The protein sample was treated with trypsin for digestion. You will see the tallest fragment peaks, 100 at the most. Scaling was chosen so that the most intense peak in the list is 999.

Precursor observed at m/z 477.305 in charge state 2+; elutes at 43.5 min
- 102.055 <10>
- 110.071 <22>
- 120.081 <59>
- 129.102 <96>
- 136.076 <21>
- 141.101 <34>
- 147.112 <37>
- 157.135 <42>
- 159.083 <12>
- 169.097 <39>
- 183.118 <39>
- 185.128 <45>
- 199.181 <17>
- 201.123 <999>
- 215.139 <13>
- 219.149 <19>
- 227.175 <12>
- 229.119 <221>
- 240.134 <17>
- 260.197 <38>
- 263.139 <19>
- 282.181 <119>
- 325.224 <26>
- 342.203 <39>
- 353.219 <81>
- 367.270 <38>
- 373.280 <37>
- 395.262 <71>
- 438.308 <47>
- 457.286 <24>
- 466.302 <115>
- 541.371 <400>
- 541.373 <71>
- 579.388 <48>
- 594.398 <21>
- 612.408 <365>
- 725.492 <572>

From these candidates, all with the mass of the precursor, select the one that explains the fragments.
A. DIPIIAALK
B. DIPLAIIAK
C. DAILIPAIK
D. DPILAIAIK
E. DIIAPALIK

Option E. b and y ions matched in the spectrum: 4 for A, 3 for B, 3 for C, 2 for D and 8 for E.

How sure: high, 99%
Matched peaks: 129.102: y1-H2O | 141.101: internal AP-CO | 147.112: y1 | 157.135: internal IA-CO | 169.097: internal AP | 185.128: internal IA | 199.181: internal II-CO | 201.123: a2 | 227.175: internal II | 229.119: b2 | 240.134: internal APA | 260.197: y2 | 282.181: internal IAP | 342.203: b3 | 353.219: internal IAPA | 373.280: y3 | 395.262: internal IIAP | 541.371: y5 | 612.408: y6 | 725.492: y7